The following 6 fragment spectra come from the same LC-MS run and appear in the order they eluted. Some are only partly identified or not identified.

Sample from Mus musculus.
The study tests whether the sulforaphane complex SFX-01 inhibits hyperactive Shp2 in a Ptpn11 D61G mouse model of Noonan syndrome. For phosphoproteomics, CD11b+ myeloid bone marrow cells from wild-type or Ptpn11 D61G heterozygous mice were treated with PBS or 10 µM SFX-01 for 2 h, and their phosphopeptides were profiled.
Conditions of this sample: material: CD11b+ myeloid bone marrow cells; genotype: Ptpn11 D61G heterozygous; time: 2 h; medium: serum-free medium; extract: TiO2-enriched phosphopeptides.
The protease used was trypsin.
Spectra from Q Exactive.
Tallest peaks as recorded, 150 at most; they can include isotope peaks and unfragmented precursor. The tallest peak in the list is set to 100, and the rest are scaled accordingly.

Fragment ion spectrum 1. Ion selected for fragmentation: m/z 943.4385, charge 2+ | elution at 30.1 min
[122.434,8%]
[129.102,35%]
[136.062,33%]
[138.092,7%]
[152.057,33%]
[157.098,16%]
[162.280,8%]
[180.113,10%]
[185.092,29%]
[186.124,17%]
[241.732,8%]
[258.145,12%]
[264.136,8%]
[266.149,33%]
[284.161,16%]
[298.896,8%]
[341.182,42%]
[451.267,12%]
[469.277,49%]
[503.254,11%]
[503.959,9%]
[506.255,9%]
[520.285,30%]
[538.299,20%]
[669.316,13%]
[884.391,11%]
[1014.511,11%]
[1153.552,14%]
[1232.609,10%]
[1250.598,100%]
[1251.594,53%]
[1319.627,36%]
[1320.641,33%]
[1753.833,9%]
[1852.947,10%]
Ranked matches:
1. SPVGKS(ph)PPATGSAYGSSQK 90%
Calculated mass: 1884.8619 Da | Protein match: Thyroid hormone receptor-associated protein 3 (Thrap3, Q569Z6) | Observed mass: 1884.862 Da
Ions assigned: y1-H2O = 129.10, a2 = 157.10, b2 = 185.09, int(GK) = 186.12, y2-NH3 = 258.15, b3-H2O = 266.15, b3 = 284.16, b4 = 341.18, b5-H2O = 451.27, b5 = 469.28, y5 = 506.26, b6-H3PO4 = 538.30, y6 = 669.32, b9-NH3 = 884.39, y12 = 1153.55, y13 = 1250.60, y13 13C = 1251.59, y14-H3PO4 = 1319.63, y14-H3PO4 13C = 1320.64

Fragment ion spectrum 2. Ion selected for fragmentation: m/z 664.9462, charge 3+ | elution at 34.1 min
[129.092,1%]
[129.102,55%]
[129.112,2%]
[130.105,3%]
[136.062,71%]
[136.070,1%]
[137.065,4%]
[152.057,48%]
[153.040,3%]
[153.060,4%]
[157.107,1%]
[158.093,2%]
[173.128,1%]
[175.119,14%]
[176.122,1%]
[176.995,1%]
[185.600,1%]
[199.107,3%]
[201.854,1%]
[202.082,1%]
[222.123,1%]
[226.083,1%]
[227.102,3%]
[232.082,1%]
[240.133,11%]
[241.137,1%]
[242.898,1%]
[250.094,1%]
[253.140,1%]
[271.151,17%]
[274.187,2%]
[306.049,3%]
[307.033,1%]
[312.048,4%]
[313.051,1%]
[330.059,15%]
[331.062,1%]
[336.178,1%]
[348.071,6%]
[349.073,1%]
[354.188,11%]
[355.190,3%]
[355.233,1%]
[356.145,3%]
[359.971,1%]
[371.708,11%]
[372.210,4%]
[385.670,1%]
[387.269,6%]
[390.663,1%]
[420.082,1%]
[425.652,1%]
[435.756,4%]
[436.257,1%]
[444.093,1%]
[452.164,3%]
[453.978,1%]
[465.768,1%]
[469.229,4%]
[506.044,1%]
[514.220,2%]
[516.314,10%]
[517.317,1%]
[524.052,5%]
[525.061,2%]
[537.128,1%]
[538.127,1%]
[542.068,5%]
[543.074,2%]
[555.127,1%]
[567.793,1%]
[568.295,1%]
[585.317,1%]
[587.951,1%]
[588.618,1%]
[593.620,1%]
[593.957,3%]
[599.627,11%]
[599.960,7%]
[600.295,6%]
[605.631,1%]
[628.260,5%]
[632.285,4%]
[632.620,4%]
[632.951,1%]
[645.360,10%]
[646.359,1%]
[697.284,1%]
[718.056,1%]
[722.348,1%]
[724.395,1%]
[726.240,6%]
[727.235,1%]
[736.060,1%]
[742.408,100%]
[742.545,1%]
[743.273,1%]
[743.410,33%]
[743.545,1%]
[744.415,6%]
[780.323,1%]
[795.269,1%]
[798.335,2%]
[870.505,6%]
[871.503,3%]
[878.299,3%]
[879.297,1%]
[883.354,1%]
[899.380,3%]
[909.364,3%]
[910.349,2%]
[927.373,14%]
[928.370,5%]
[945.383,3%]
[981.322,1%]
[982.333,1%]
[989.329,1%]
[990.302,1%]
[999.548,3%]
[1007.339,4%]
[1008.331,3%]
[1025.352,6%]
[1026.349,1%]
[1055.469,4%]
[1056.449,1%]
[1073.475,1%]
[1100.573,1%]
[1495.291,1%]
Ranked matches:
1. RNT(ph)C(cam)NS(ph)TEKPEELVR 85%
2. RNT(ph)C(cam)NST(ph)EKPEELVR 15%
Positional isomers that this scan does not fully resolve.
Calculated mass: 1991.8173 Da | Protein match: CapZ-interacting protein (Rcsd1, Q3UZA1) | Observed mass: 1991.817 Da
Ions assigned for the first candidate: a1 = 129.11, y1-H2O = 157.11, y1-NH3 = 158.09, y1 = 175.12, y1 13C = 176.12, int(PE-CO) = 199.11, int(PE) = 227.10, b2-H2O = 253.14, b2 = 271.15, y2 = 274.19, b3-H3PO4 = 354.19, b3-H3PO4 13C = 355.19, int(PEE) = 356.15, y6^2 = 371.71, y6^2 13C = 372.21, y3 = 387.27, y7^2 = 435.76, y7^2 13C = 436.26, b3 = 452.16, int(PEEL) = 469.23, b4-H3PO4 = 514.22, y4 = 516.31, y4 13C = 517.32, int(PEELV) = 568.30, y10-H3PO4^2 = 585.32, b5-H3PO4 = 628.26, precursor-H3PO4^3 = 632.29, precursor-H3PO4^3 13C = 632.62, precursor-H3PO4^3 13C2 = 632.95, y5 = 645.36, y5 13C = 646.36, y12-H3PO4^2 = 722.35, y6-H2O = 724.40, b5 = 726.24, y6 = 742.41, y6 13C = 743.41, y6 13C2 = 744.42, y7 = 870.51, y7 13C = 871.50, y14-NH3^2 = 910.35, y8 = 999.55, b8-H3PO4 = 1025.35, b8-H3PO4 13C = 1026.35

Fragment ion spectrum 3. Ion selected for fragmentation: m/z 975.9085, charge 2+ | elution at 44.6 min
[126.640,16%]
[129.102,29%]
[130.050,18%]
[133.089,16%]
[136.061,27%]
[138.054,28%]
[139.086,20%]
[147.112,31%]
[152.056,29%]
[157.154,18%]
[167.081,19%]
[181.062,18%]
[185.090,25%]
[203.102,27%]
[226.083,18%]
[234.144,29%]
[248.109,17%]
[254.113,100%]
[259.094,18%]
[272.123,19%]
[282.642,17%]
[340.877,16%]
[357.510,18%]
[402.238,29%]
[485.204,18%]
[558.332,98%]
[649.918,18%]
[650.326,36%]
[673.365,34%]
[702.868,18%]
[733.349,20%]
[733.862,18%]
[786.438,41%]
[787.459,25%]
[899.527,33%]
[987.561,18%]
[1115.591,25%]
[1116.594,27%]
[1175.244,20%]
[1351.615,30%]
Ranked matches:
1. TTS(ph)PSS(ph)DTDLLDRPASK 60%
2. TTSPS(ph)S(ph)DTDLLDRPASK 20%
3. TTS(ph)PS(ph)SDTDLLDRPASK 10%
Positional isomers that this scan does not fully resolve.
Protein match: PHD finger protein 12 (Phf12, Q5SPL2) | Observed mass: 1949.802 Da
Ions assigned for the first candidate: y1-H2O = 129.10, y1 = 147.11, b2-H2O = 185.09, b2 = 203.10, y2 = 234.14, b3-H3PO4 = 272.12, y4 = 402.24, y5 = 558.33, y12-H3PO4^2 = 650.33, y6 = 673.37, y7 = 786.44, y8 = 899.53, y10 = 1115.59, y10 13C = 1116.59

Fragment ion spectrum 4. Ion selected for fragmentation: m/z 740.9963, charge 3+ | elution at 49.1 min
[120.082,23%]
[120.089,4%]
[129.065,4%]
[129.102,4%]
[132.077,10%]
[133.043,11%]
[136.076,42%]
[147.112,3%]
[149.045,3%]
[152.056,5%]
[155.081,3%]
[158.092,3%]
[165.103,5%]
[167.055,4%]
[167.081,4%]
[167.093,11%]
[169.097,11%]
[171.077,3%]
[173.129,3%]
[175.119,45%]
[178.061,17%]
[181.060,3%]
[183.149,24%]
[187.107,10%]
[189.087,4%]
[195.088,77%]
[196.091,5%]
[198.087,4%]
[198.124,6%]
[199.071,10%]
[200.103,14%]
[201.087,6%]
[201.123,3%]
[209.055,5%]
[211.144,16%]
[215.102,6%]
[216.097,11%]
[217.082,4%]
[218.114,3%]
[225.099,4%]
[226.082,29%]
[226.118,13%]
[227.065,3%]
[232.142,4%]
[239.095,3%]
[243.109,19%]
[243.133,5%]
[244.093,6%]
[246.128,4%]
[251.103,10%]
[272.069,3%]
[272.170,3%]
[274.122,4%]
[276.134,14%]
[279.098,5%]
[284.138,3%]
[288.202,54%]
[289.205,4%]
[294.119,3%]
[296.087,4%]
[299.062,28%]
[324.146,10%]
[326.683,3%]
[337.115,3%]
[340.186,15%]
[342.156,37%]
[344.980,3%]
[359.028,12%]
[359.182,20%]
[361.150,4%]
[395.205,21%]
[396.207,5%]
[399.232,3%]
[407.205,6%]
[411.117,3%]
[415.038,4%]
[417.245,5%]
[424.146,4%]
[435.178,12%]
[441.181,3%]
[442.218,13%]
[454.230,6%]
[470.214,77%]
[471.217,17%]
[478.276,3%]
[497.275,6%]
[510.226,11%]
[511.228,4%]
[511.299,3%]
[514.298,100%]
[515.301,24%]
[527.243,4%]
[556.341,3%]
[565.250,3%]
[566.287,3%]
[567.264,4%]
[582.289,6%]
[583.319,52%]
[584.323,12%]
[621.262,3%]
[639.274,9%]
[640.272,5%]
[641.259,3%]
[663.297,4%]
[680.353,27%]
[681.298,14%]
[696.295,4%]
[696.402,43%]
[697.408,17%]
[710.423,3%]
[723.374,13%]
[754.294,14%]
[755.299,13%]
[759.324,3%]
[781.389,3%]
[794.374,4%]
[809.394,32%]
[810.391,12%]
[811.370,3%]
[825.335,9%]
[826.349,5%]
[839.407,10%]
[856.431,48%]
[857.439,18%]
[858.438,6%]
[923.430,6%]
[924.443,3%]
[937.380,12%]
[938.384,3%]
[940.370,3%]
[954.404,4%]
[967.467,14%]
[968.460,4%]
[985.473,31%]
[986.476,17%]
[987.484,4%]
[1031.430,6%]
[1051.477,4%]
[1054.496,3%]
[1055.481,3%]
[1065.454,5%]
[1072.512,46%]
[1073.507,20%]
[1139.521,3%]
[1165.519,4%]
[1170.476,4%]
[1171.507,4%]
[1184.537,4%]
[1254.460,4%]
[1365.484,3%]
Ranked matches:
1. GHFQPLENQSEC(cam)LS(ph)PELR 99%
Calculated mass: 2219.9671 Da | Observed mass: 2219.967 Da
Ions assigned: imm(F) = 120.08, imm(C(cam)) = 133.04, y1-NH3 = 158.09, a2 = 167.09, y1 = 175.12, int(PL-CO) = 183.15, int(SE-CO) = 189.09, b2 = 195.09, b2 13C = 196.09, int(QS-H2O) = 198.09, int(QP-CO) = 198.12, int(SE-H2O) = 199.07, int(PL) = 211.14, int(QS) = 216.10, int(SE) = 217.08, int(EN-H2O) = 226.08, int(QP) = 226.12, int(NQ) = 243.11, int(LE) = 243.13, int(EN) = 244.09, int(C(cam)L-CO) = 246.13, int(C(cam)L) = 274.12, int(FQ) = 276.13, b5^2 = 284.14, y2 = 288.20, y2 13C = 289.21, b3-H2O = 324.15, int(PLE) = 340.19, b3 = 342.16, y3-H2O = 399.23, y3 = 417.25, a4 = 442.22, int(PLEN) = 454.23, b4 = 470.21, b4 13C = 471.22, y4-NH3 = 497.28, y4 = 514.30, y4 13C = 515.30, b5 = 567.26, int(PLENQ) = 582.29, y5-H3PO4 = 583.32, y5-H3PO4 13C = 584.32, y10-NH3^2 = 641.26, b6 = 680.35, y5 = 681.30, y6-H3PO4 = 696.40, y6-H3PO4 13C = 697.41, y6 = 794.37, b7 = 809.39, b7 13C = 810.39, y7-H3PO4 = 856.43, y7-H3PO4 13C = 857.44, y7-H3PO4 13C2 = 858.44, b8 = 923.43, y7-NH3 = 937.38, y7-NH3 13C = 938.38, y7 = 954.40, y8-H3PO4 = 985.47, y8-H3PO4 13C = 986.48, y8-H3PO4 13C2 = 987.48, b9 = 1051.48, y8-H2O = 1065.45, y9-H3PO4 = 1072.51, y9-H3PO4 13C = 1073.51, y9 = 1170.48

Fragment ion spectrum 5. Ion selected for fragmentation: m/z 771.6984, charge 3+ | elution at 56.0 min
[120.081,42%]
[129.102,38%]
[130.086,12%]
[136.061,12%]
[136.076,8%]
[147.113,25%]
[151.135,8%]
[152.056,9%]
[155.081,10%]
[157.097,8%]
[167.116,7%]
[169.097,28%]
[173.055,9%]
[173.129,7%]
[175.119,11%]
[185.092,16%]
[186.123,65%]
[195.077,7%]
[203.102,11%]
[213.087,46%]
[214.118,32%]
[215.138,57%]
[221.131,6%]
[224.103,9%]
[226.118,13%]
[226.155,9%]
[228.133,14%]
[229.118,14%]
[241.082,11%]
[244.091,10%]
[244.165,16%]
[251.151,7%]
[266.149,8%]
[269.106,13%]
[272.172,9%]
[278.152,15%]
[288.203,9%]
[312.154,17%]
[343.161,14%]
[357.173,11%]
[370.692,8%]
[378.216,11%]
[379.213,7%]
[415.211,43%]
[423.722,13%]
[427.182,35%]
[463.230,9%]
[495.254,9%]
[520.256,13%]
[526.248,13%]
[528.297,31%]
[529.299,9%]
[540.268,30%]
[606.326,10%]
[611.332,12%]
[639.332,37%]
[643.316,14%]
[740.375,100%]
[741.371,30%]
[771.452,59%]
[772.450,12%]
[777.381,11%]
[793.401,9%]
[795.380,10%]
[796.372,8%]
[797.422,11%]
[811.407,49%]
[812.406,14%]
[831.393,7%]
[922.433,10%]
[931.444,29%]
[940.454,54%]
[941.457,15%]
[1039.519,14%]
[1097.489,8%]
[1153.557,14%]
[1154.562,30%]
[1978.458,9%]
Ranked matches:
1. VPDVDISS(ph)PGINVEAPDIHMK 80%
2. VPDVDIS(ph)SPGINVEAPDIHMK 15%
Positional isomers that this scan does not fully resolve.
Protein match: AHNAK nucleoprotein (Ahnak, E9Q616) | Observed mass: 2312.073 Da
Ions assigned for the first candidate: y1-H2O = 129.10, y1-NH3 = 130.09, y1 = 147.11, y2 = 278.15, b3 = 312.15, int(NVE) = 343.16, y6^2 = 370.69, y3 = 415.21, int(PDVD) = 427.18, int(PDIH) = 463.23, y9^2 = 520.26, b5 = 526.25, y4 = 528.30, y4 13C = 529.30, int(PDVDI) = 540.27, b6 = 639.33, y5 = 643.32, y6 = 740.38, y7-H2O = 793.40, b8-H3PO4 = 795.38, y7 = 811.41, y7 13C = 812.41, y8-H2O = 922.43, y8 = 940.45, y8 13C = 941.46, y9 = 1039.52, y10 = 1153.56

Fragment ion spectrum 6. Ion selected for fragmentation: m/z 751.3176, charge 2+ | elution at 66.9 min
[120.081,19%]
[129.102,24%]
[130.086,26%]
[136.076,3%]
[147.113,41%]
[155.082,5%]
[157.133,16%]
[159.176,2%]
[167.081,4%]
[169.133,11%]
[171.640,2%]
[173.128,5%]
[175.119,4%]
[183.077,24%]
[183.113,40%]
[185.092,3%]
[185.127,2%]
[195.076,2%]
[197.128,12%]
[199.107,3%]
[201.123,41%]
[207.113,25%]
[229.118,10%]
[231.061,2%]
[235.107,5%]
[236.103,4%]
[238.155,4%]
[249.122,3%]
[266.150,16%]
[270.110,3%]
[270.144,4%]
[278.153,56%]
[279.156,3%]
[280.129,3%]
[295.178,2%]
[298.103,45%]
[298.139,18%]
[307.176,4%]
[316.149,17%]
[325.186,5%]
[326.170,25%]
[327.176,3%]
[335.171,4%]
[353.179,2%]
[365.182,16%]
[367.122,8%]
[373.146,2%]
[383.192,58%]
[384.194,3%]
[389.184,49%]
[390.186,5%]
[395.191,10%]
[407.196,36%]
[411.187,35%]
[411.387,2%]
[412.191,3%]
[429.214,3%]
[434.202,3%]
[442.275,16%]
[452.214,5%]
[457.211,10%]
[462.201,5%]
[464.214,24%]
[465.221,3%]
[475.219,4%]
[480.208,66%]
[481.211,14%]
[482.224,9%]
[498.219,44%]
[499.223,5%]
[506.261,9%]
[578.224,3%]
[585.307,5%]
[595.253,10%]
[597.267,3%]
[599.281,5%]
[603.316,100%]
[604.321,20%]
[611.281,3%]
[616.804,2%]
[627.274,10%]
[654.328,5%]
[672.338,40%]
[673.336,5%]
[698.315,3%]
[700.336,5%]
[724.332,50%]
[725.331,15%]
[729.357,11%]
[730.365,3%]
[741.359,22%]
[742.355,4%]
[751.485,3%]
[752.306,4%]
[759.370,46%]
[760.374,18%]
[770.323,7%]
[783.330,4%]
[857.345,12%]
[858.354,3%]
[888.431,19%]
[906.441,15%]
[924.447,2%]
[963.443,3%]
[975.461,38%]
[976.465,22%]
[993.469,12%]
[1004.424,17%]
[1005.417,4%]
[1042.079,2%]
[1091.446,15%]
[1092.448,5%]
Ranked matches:
1. (pyro)-QADLSFSS(ph)PVEMK 99%
Calculated mass: 1500.6208 Da | Protein match: Heterogeneous nuclear ribonucleoproteins C1/C2 (Hnrnpc, Q9Z204) | Observed mass: 1500.621 Da
Ions assigned: imm(F) = 120.08, y1-H2O = 129.10, y1-NH3 = 130.09, y1 = 147.11, a2 = 155.08, int(PV-CO) = 169.13, int(LS-CO) = 173.13, b2 = 183.08, int(LS-H2O) = 183.11, int(PV) = 197.13, int(LS) = 201.12, int(SF-CO) = 207.11, int(DL) = 229.12, int(SF) = 235.11, a3 = 270.11, y2 = 278.15, y2 13C = 279.16, b3 = 298.10, int(DLS-H2O) = 298.14, int(DLS) = 316.15, int(PVE) = 326.17, int(PVE) 13C = 327.18, a4 = 383.19, a4 13C = 384.19, y3-H2O = 389.18, y3-H2O 13C = 390.19, y3 = 407.20, b4 = 411.19, b4 13C = 412.19, int(PVEM) = 457.21, b5-H2O = 480.21, b5-H2O 13C = 481.21, b5 = 498.22, b5 13C = 499.22, y4 = 506.26, y5-H2O = 585.31, y5 = 603.32, y5 13C = 604.32, b6-H2O = 627.27, y6-H3PO4 = 672.34, y6-H3PO4 13C = 673.34, y7-H3PO4 = 759.37, y7-H3PO4 13C = 760.37, y7 = 857.35, y7 13C = 858.35, y8-H3PO4 = 906.44, y9-H3PO4 = 993.47, y9 = 1091.45, y9 13C = 1092.45